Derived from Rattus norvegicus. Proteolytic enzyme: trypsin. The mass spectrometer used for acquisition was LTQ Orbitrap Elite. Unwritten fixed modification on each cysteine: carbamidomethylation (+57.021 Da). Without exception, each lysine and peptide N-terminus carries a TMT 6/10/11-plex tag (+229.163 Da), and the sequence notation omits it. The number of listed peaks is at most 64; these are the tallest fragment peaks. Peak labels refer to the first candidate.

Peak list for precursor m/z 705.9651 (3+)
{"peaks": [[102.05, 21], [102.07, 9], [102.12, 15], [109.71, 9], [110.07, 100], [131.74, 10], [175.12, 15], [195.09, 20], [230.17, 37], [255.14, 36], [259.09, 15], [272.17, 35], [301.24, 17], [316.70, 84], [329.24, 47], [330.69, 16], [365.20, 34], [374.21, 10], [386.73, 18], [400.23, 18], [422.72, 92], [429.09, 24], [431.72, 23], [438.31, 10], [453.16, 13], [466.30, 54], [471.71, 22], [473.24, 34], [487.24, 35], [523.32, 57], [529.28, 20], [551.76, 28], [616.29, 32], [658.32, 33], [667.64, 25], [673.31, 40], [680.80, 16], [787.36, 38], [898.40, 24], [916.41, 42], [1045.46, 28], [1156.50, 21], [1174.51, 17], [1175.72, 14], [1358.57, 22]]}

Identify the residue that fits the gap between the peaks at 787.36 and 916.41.
Here the gap is 129.05, a match for glutamate (E) with its residue mass of 129.04.

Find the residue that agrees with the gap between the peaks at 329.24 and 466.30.
The residue matching the gap of 137.06 is histidine (H), residue mass 137.06.

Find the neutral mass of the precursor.
Multiplying (m/z − 1.00728) by 3 gives a neutral mass of 2114.873 Da.

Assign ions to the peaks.
ion	m/z
y1+ +R	175.12
y2+ +P	272.17
y3+ +Q	400.23
y4+ +E	529.28
y5+ +E	658.32
y6+ +E	787.36
y7+ +E	916.41
y8+ +E	1045.46
b1+ +V	329.24
b2+ +H	466.30
b3+ +G	523.32
b4++ +H	330.69
b6++ +S(ph)D	471.71
y2-NH3+	255.14
y7-H2O+	898.40
b5-H3PO4++	365.20
b6-H3PO4++	422.72
b7-H3PO4++	487.24
b8-H3PO4++	551.76
b9-H3PO4++	616.29
b10-H3PO4++	680.80
a1+	301.24
a2+	438.31
p-H3PO4+++	673.31
HG internal	195.09
EE internal	259.09
imm(E)	102.05
imm(H)	110.07
whole tag	230.17

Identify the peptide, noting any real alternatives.
1. VHGHS(ph)DEEEEEEQPR: secure

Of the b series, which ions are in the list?
b1, b2, b3, b4 and b6.

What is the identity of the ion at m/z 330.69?
The ion b4++ accounts for m/z 330.69: the first 4 residues (VHGH), charge 2+.

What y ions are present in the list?
y1, y2, y3, y4, y5, y6, y7 and y8.